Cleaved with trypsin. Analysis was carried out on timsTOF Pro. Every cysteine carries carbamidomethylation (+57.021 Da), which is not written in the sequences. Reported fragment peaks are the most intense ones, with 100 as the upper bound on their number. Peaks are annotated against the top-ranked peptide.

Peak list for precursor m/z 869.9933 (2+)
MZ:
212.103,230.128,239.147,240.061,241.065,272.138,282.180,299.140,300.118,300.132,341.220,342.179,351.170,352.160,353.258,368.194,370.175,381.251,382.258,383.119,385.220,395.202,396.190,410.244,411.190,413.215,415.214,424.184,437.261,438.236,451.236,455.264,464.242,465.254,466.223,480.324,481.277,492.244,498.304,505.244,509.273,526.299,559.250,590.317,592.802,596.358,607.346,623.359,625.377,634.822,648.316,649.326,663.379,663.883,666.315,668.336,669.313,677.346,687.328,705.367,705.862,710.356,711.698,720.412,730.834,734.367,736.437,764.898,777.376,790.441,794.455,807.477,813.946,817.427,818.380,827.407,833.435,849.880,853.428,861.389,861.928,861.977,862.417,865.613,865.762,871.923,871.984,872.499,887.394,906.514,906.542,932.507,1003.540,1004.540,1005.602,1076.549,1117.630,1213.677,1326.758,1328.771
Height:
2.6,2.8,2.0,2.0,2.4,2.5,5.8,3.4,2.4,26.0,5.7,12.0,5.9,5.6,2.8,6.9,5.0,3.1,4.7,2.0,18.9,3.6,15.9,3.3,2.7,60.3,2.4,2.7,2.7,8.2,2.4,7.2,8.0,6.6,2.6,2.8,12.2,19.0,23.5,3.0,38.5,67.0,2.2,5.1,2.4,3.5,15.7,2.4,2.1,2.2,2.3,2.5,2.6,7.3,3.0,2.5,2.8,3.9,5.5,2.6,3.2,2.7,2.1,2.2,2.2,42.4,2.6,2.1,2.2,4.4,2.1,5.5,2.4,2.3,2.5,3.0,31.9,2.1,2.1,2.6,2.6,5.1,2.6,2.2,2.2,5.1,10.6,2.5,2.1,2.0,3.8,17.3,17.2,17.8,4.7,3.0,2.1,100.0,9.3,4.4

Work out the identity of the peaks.
mz,ion
590.32,y5
677.35,y6
734.37,y7
833.44,y8
932.51,y9
1003.54,y10
1213.68,y12
607.35,y12++
1326.76,y13
663.88,y13++
300.13,b3
413.22,b4
526.30,b5
623.36,b6
736.44,b7
807.48,b8
906.54,b9
1005.60,b10
395.20,b4-H2O
396.19,b4-NH3
509.27,b5-NH3
790.44,b8-NH3
272.14,a3
385.22,a4
498.30,a5
282.18,internal-PLA
341.22,internal-NLL
342.18,internal-NNL
381.25,internal-PLAV
455.26,internal-NNLL
1004.54,y10 isotope

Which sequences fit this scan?
1. ANNLLPLAVVGSNETVK	firm

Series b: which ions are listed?
b3, b4, b5, b6, b7, b8, b9 and b10.

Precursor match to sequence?
m/z calculated: 869.9885. Resulting error: +5.5 ppm.